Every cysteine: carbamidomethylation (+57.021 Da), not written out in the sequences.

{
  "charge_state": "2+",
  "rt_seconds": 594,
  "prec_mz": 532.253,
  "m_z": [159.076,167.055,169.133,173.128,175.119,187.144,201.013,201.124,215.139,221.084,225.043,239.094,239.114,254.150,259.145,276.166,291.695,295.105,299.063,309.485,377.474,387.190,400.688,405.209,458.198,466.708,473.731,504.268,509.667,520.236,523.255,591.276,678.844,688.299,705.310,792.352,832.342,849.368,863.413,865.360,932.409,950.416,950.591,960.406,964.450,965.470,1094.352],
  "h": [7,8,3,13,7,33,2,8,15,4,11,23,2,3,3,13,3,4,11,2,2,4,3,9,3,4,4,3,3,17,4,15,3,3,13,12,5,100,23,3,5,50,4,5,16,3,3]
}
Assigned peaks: 175.12 is y1; 276.17 is y2; 405.21 is y3; 520.24 is y4; 591.28 is y5; 705.31 is y6; 792.35 is y7; 849.37 is y8; 950.42 is y9; 215.14 is b2; 832.34 is y8-NH3; 932.41 is y9-H2O; 466.71 is y9-H2O++; 254.15 is b3-H2O; 187.14 is a2; 159.08 is int(TG)
Best candidate: ITGSNADETR, probability 0.99
Modified residues: none
Explained intensity: 63%
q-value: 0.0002
Neutral mass: 1062.491 Da
Order taken from the database: none

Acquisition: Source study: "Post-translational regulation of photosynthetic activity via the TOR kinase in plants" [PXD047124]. Source species: Nicotiana benthamiana. Recorded for this sample: material: leaf; treatment: biotin labelling; time: 2 h; extract: streptavidin enrichment of biotinylated proteins. enzyme=trypsin. Note that the data were acquired on Q Exactive with HCD fragmentation.